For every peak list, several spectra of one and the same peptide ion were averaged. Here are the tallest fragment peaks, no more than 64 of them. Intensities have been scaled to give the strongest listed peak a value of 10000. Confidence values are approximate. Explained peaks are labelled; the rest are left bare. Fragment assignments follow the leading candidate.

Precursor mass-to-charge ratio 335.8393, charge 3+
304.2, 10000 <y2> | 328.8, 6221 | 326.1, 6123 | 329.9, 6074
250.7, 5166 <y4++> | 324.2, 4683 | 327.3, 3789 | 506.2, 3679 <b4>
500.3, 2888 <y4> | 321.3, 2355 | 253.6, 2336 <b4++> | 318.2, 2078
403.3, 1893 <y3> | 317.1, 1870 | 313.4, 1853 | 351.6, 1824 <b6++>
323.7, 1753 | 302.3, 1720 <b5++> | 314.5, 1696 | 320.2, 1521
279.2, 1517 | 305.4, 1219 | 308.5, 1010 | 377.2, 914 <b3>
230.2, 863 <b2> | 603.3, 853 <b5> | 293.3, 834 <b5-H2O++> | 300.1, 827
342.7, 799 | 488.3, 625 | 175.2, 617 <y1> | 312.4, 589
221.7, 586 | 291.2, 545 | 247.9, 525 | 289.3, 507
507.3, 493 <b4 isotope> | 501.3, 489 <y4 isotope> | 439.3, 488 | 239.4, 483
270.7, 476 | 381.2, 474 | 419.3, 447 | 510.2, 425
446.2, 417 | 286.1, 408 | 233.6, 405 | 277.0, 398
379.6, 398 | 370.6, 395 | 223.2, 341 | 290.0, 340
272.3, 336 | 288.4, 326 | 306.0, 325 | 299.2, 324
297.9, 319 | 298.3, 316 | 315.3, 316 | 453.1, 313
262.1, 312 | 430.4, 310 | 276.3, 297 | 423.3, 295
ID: KTM(ox)EPVER 0.99
PTMs: oxidation on M3 | Chemical formula: C41H72N12O15S | Matched intensity: 37% | Cleavages seen: 6 of 7 | Source protein: Probable heat shock protein ssa2 (ssa2, O59855) | Protein positions: 310-317 | Stretches of unproven order: K1-T2

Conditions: Species sampled: Schizosaccharomyces pombe. Spectra were acquired by CID fragmentation. The fragment scans are low resolution (about ±0.5 m/z).